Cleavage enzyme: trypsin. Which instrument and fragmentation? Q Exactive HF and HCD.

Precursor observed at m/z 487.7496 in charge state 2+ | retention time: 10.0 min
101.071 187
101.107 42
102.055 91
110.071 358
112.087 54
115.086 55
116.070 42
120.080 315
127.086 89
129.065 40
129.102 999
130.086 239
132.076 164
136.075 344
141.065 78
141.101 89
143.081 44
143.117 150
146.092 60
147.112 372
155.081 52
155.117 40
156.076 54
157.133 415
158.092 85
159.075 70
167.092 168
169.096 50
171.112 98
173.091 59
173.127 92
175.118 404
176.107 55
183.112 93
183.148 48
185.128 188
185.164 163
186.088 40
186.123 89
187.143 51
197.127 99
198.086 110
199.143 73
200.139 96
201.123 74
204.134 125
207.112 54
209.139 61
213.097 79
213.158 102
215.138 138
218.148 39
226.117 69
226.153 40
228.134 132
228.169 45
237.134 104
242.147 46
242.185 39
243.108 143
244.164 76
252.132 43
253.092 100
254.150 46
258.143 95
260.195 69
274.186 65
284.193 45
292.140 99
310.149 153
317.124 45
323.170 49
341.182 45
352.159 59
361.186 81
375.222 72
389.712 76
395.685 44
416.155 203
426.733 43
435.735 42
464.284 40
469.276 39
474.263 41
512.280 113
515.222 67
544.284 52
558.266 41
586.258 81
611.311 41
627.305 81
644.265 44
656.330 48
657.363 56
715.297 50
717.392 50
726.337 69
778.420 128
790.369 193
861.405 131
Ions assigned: 147.11 = y1+ | 375.22 = y3+ | 512.28 = y4+ | 627.31 = y5+ | 790.37 = y6+ | 395.69 = y6++ | 861.41 = y7+ | 185.13 = b2+ | 129.10 = y1-H2O+ | 130.09 = y1-NH3+ | 258.14 = y2-H2O+ | 157.13 = a2+ | 352.16 = int DHV | 416.16 = int YDH | 515.22 = int YDHV | 101.11 = imm K | 102.06 = imm E | 110.07 = imm H | 136.08 = imm Y
Best match: LAYDHVEK - firm
Theoretical neutral mass: 973.4869 Da; Intensity explained: 38%; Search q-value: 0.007